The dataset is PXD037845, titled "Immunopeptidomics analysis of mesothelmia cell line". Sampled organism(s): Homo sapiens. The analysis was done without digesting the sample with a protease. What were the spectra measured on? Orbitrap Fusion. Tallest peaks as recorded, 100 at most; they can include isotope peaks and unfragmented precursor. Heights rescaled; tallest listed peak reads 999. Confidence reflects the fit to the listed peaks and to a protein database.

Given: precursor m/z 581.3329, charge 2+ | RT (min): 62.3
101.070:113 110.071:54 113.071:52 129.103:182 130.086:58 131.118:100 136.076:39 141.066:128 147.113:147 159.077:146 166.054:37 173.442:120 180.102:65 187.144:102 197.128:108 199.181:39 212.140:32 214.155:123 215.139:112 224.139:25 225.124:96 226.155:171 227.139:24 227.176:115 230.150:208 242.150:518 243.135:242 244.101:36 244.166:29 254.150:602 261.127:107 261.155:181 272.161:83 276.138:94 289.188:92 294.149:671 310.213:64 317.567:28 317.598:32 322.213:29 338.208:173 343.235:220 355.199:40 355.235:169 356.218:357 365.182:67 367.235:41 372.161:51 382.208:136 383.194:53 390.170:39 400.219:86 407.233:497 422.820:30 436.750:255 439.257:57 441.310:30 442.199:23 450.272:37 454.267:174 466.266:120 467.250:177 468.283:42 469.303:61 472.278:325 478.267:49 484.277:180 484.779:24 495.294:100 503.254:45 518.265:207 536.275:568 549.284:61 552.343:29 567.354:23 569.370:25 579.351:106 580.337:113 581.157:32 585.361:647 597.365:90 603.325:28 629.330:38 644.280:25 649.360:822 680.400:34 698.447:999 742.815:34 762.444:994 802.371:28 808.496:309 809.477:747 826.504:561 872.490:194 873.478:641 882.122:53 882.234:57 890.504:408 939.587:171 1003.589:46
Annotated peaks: 101.070 is immonium Q; 129.103 is y1-H2O+; 130.086 is y1-NH3+; 141.066 is b2-H2O+; 147.113 is y1+; 159.077 is b2+; 187.144 is internal TI-CO; 197.128 is internal TI-H2O; 199.181 is internal LL-CO; 214.155 is internal IQ-CO; 215.139 is internal TI; 225.124 is internal LE-H2O; 227.176 is internal LL; 230.150 is y2-CH4SO+; 242.150 is internal IQ; 243.135 is internal LE; 244.166 is a3+; 254.150 is b3-H2O+; 261.127 is internal IM[Oxidation]; 272.161 is b3+; 276.138 is y2-H2O+; 294.149 is y2+; 338.208 is internal LLE-H2O; 343.235 is y3-CH4SO+; 355.235 is internal IQL; 356.218 is internal LLE; 372.161 is internal EIM[Oxidation]-H2O; 382.208 is b4-H2O+; 383.194 is b4-NH3+; 390.170 is internal EIM[Oxidation]; 400.219 is b4+; 407.233 is y3+; 436.750 is y7-H2O++; 469.303 is internal LLEI; 472.278 is y4-CH4SO+; 484.277 is internal QLLE; 495.294 is b5-H2O+; 503.254 is internal LEIM[Oxidation]; 518.265 is y4-H2O+; 536.275 is y4+; 585.361 is y5-CH4SO+; 649.360 is y5+; 698.447 is y6-CH4SO+; 762.444 is y6+; 826.504 is y7-CH4SO+; 872.490 is y7-H2O+; 873.478 is y7-NH3+; 890.504 is y7+; 939.587 is y8-CH4SO+; 1003.589 is y8+
Possible identities:
- GTIQLLEIM[Oxidation]K 0.99
Elemental formula: C51H92N12O16S
Matched intensity: 77%
Cleavages seen: 8 of 9
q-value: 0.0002
Protein: UDP-glucose 4-epimerase (GALE, Q14376)
Residues whose order the peaks leave open: G1-T2